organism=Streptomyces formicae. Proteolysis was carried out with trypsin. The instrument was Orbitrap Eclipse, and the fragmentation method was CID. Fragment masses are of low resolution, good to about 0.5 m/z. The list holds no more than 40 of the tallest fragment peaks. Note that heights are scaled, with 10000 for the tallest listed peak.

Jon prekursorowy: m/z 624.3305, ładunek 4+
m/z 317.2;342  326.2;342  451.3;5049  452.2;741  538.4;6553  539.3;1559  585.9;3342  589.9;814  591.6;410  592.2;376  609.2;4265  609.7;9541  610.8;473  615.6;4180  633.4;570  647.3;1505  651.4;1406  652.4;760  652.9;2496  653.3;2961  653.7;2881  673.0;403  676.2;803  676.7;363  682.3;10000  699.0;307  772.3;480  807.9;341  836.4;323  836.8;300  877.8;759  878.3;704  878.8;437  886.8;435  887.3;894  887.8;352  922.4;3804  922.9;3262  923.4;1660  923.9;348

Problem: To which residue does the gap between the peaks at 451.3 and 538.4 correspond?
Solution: The peaks are 87.1 apart, matching serine (S) with residue mass 87.0.

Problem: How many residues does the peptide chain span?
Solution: 17 residues long.

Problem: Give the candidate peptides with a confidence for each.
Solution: (tmtpro)-TYWEHGNGFFAGTALSK(tmtpro)
Assignment confidence: high, 99%
Other candidates: nothing close

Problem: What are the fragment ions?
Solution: 451.3 = y1, 452.2 = y1 isotope, 538.4 = y2, 539.3 = y2 isotope, 633.4 = y3-H2O, 651.4 = y3, 652.4 = y3 isotope, 699.0 = b9++, 772.3 = b10++, 807.9 = b11++, 836.4 = b12++, 887.3 = b13++, 922.4 = b14++

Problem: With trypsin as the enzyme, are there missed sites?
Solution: No missed cleavages.

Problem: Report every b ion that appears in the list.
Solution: b9, b10, b11, b12, b13 and b14.

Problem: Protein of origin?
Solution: SD-repeat containing protein B domain-containing protein (KY5_0206c, A0A291Q152), residues 523 to 539.

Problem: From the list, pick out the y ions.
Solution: y1, y2 and y3.